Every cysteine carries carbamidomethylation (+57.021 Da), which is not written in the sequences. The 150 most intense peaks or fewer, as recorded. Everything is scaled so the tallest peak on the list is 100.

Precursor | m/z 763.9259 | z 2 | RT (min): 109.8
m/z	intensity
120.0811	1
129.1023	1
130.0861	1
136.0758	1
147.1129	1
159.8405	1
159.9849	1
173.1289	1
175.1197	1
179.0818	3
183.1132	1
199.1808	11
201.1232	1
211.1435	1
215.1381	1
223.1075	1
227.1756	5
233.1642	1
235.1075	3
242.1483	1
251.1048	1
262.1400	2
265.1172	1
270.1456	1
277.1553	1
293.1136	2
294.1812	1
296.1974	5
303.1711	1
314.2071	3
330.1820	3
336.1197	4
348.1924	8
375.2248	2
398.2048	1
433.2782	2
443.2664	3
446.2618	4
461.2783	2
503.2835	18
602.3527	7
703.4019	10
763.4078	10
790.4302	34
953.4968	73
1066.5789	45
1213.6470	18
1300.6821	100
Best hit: LLSFLKDVYVDSK, probable
Modified residues: none
Chemical formula: C72H115N15O21
Intensity explained: 73%
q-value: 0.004
Source protein: NADH dehydrogenase [ubiquinone] 1 alpha subcomplex assembly factor 4 (NDUFAF4, Q9P032)
Location: 61-73
Protein's organism: Homo sapiens
Observed mass: 1525.837 Da
Annotation: 120.0811 [Imm-F] | 129.1023 [y1-H2O] | 130.0861 [y1-NH3] | 136.0758 [Imm-Y] | 147.1129 [y1] | 173.1289 [int LS-CO] | 183.1132 [int LS-H2O] | 199.1808 [a2] | 201.1232 [int LS] | 227.1756 [b2] | 235.1075 [int SF] | 296.1974 [b3-H2O] | 314.2071 [b3] | 330.1820 [int LSF-H2O] | 348.1924 [int LSF] | 433.2782 [a4] | 443.2664 [b4-H2O] | 461.2783 [b4] | 953.4968 [y8] | 1066.5789 [y9] | 1213.6470 [y10] | 1300.6821 [y11]

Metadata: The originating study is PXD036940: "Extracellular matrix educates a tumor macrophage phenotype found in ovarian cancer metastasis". Sampled organism(s): Homo sapiens. Decellularized tissue sections; ECM enriched, solubilized in 8 M urea, reduced, alkylated, Lys-C and trypsin digested; label-free nanoUPLC-MS/MS (Orbitrap), Mascot search. Sample conditions: clinical group: ovarian cancer metastasis; extract: ECM enrichment, urea solubilization, trypsin digest. Enzyme: trypsin. Acquisition was done on Q Exactive.